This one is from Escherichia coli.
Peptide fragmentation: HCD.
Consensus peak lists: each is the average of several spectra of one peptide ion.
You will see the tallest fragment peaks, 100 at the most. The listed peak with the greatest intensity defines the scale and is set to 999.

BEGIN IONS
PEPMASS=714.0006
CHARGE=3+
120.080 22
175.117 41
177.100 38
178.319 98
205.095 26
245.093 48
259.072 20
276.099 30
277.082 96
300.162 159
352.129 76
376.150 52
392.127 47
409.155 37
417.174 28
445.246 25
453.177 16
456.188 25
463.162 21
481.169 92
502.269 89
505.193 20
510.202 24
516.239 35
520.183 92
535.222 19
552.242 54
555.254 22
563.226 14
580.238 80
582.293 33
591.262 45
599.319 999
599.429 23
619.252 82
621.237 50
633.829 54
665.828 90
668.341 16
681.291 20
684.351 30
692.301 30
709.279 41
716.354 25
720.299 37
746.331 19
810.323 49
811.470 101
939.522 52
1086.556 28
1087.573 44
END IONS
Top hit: GFM[Oxidation]EVETPM[Oxidation]M[Oxidation]QVIPGGAAAR [confident, 99%]
Chemical formula: C90H146N24O30S3; Calculated monoisotopic mass: 2138.9799 Da; Explained intensity: 85%; Bond coverage: 13 of 19; Protein match: Lysine--tRNA ligase (lysS, P0A8N3); Residues: 202-221; Order not shown by the fragments: G1-F2, P8-M9, V12-I13, G16-A19
Fragment annotation: immonium F (120.080); y1 (175.117); a2 (177.100); b2 (205.095); PM[Oxidation] internal (245.093); M[Oxidation]E-18 internal (259.072); M[Oxidation]Q internal (276.099); M[Oxidation]E internal (277.082); y7(2+) (300.162); b3 (352.129); M[Oxidation]EV internal (376.150); PM[Oxidation]M[Oxidation] internal (392.127); b4-64 (417.174); y5 (445.246); a4 (453.177); b4-18 (463.162); b4 (481.169); y6 (502.269); M[Oxidation]EVE internal (505.193); b5-64 (516.239); PM[Oxidation]M[Oxidation]Q internal (520.183); a5 (552.242); b5 (580.238); y7-17 (582.293); y7 (599.319); PM[Oxidation]M[Oxidation]QV internal (619.252); y13-64(2+) (633.829); y13(2+) (665.828); a6 (681.291); y14-64(2+) (684.351); b6 (709.279); y14(2+) (716.354); b7-64 (746.331); b7 (810.323); y9 (811.470); y10 (939.522); y11 (1086.556)